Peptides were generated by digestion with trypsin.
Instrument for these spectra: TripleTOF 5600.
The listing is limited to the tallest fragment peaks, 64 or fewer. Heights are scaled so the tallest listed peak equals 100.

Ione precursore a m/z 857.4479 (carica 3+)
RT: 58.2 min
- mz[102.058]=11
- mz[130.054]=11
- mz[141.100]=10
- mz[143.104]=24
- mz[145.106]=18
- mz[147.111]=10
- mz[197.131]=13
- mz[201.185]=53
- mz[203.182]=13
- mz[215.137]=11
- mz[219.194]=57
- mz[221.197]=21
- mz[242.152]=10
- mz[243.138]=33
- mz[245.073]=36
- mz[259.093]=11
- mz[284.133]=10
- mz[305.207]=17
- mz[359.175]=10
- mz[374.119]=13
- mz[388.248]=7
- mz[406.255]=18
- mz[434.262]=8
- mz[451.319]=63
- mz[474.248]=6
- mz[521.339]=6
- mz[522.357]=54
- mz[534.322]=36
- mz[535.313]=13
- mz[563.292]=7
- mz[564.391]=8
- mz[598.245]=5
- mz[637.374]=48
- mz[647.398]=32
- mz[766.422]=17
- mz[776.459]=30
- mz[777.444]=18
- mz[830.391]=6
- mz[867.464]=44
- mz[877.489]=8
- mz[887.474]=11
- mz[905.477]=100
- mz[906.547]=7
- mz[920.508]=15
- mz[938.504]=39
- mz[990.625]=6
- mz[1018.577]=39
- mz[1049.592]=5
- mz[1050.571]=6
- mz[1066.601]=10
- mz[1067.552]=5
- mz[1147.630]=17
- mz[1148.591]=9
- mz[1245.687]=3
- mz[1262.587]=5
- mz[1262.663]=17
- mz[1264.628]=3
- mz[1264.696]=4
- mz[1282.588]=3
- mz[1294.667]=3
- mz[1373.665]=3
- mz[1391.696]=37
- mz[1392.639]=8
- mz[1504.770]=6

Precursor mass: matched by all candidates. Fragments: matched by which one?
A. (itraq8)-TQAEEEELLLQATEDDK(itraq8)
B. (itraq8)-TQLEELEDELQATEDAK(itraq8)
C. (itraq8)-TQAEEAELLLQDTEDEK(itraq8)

(B)
Ion matches (b and y): 3 for A, 16 for B and 3 for C.

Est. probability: 0.99
Identified fragments:
m/z 451.319: y1
m/z 522.357: y2
m/z 637.374: y3
m/z 766.422: y4
m/z 867.464: y5
m/z 938.504: y6
m/z 406.255: b1
m/z 534.322: b2
m/z 647.398: b3
m/z 776.459: b4
m/z 905.477: b5
m/z 1018.577: b6
m/z 1147.630: b7
m/z 1262.663: b8
m/z 1391.696: b9
m/z 1504.770: b10
m/z 920.508: y6-H2O
m/z 887.474: b5-H2O
m/z 1373.665: b9-H2O
m/z 877.489: a5
m/z 242.152: int(QL)
m/z 259.093: int(EE)
m/z 374.119: int(EDE)